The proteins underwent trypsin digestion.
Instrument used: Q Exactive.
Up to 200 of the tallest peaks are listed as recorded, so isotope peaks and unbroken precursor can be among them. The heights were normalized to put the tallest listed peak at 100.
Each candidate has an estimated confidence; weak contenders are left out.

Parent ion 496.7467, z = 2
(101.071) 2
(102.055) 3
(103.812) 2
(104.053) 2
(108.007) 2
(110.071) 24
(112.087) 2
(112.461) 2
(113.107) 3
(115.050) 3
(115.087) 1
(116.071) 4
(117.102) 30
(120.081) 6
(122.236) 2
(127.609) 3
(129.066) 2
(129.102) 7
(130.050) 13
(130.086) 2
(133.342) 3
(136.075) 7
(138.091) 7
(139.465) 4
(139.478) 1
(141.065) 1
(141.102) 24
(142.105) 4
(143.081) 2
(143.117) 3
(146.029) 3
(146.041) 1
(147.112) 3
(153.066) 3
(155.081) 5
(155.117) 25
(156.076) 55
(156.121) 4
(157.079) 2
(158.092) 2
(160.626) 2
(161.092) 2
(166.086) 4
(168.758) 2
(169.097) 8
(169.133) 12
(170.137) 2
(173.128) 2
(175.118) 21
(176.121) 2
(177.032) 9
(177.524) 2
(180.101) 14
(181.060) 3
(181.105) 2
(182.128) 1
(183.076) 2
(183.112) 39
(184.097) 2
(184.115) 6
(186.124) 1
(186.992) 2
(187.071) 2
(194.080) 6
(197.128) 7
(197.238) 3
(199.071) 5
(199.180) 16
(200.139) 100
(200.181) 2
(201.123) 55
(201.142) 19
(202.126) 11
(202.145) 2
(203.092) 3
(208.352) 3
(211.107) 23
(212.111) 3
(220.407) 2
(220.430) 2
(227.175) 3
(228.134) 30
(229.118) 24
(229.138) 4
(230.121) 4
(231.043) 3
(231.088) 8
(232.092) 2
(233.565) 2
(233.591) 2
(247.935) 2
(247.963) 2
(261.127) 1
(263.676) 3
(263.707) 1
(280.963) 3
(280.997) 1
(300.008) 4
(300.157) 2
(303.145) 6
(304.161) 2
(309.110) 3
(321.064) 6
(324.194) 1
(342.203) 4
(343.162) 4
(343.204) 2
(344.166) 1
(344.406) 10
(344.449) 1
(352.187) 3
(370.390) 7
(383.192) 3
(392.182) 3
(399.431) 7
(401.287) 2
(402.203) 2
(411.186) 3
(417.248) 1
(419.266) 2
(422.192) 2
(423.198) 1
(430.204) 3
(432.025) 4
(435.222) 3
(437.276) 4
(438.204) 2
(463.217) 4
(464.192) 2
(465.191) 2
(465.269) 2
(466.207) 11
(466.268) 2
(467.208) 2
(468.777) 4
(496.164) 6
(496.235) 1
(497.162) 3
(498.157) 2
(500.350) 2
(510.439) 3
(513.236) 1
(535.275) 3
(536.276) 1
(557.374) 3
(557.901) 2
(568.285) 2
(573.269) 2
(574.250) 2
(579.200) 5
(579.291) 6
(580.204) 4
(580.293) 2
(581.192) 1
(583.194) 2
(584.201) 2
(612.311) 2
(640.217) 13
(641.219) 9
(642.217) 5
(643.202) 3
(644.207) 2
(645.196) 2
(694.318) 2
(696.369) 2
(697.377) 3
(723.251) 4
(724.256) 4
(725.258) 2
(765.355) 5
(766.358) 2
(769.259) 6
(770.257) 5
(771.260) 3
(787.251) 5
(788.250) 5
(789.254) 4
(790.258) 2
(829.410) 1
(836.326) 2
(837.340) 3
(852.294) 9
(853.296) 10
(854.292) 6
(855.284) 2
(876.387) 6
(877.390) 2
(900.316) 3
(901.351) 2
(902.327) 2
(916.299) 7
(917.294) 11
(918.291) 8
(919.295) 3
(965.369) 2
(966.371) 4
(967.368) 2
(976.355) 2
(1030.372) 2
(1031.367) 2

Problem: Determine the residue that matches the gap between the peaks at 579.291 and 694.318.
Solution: Observed 115.027, residue mass 115.027, matched to aspartate (D).

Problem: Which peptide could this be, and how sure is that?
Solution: VQADLYFH [99%]

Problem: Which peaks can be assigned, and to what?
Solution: y1 (156.076), y2 (303.145), y3 (466.207), y4 (579.291), y5 (694.318), y6 (765.355), b2 (228.134), y7-NH3 (876.387), y7-H2O++ (438.204), b2-NH3 (211.107), a2 (200.139), int. ADL (300.157), int. DLY (392.182), int. ADLY (463.217), immonium Q (101.071), immonium H (110.071), immonium F (120.081), immonium Y (136.075), y1 13C (157.079), a2 13C (201.142), a2 13C2 (202.145), b2-NH3 13C (212.111), b2 13C (229.138), y3 13C (467.208), y4 13C (580.293), y6 13C (766.358), y7-NH3 13C (877.390)

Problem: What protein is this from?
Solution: DNA polymerase (2, P03680, Bacillus phage), residues 54 to 61.

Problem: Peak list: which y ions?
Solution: y1, y2, y3, y4, y5 and y6.

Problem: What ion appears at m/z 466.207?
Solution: m/z 466.207 is labelled y3, which refers to the last 3 residues (YFH), charge 1+.